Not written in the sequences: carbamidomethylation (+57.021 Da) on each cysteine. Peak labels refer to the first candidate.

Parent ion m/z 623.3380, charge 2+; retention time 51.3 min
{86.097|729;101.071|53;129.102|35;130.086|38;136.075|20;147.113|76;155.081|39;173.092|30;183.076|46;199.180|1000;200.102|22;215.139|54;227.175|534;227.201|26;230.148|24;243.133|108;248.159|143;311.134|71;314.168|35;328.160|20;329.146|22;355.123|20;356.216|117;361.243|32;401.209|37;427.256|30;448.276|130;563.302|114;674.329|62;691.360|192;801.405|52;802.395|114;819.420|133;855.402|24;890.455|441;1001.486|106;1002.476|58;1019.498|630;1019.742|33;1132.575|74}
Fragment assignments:
86.097: imm(L/I)
101.071: imm(Q)
129.102: y1-H2O
130.086: y1-NH3
147.113: y1
199.180: a2
200.102: internal AQ
215.139: internal IT
227.175: b2
230.148: y2-H2O
243.133: internal LE
248.159: y2
311.134: internal EAQ-H2O
314.168: internal LEA
328.160: internal AQQ
329.146: internal EAQ
356.216: b3
361.243: y3
401.209: y7-H2O(2+)
427.256: b4
448.276: y4
563.302: y5
674.329: y6-NH3
691.360: y6
801.405: y7-H2O
802.395: y7-NH3
819.420: y7
890.455: y8
1001.486: y9-H2O
1002.476: y9-NH3
1019.498: y9
1132.575: y10
Matches:
  LLEAQQDSITK 0.99
Formula: C53H92N14O20
Error: +0.2 ppm
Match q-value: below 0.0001
From protein: UPF0637 protein BATR1942_05100 (BATR1942_05100, A0ABN3Z907)
Measured neutral mass: 1244.661 Da
Order not shown by the fragments: none

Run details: Sample from Bacillus atrophaeus ATCC 9372. The sample: strain: ATCC 9372; material: spores; extract: SDS-PAGE single band, trypsin digest. The digestion used trypsin. Note that the instrument was Q Exactive HF.